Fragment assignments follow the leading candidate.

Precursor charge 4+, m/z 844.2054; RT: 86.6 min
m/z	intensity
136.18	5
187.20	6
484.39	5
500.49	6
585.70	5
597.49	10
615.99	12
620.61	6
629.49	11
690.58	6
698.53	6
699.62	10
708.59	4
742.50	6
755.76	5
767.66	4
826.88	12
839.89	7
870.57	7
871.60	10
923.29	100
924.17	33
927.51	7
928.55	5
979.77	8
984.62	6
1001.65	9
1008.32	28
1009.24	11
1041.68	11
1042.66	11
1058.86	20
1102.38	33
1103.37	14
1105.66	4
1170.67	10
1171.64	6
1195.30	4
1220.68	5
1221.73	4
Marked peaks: 136.18 (Y immonium); 484.39 (b4); 500.49 (y4); 597.49 (b5); 615.99 (y16+++); 629.49 (y5); 698.53 (b6); 699.62 (b15-H2O++); 708.59 (b15++); 742.50 (y6); 767.66 (y13++); 870.57 (b8); 871.60 (y7); 923.29 (y16++); 927.51 (b9); 928.55 (b9 isotope); 979.77 (y17++); 1001.65 (y29+++); 1008.32 (y18++); 1041.68 (b11); 1058.86 (y19++); 1102.38 (y20++); 1105.66 (y9); 1170.67 (b12); 1171.64 (b12 isotope); 1195.30 (y22++); 1220.68 (y10); 1221.73 (y10 isotope)
Suggested sequence: LRTLLTGDGGGESTGLPLTQGKDAYELEVLLR as its M+1 isotope (85%); else other (15%)
Modified residues: none
Chemical formula: C147H246N40O50
Theoretical neutral mass: 3371.7936 Da
Bond coverage: 20 of 31
Protein's organism: Mus musculus
Observed mass: 3372.792 Da (M+1 peak)

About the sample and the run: The sample material stems from Mus musculus. The sample: strain: TX1072 female embryonic stem cell line or derived clone; material: embryonic stem cell nuclear extract; extract: anti-FLAG immunoprecipitation, on-bead digest. The digestion used trypsin. Run on Orbitrap Fusion, fragmented with HCD. Fragment m/z values are accurate only to about 0.5.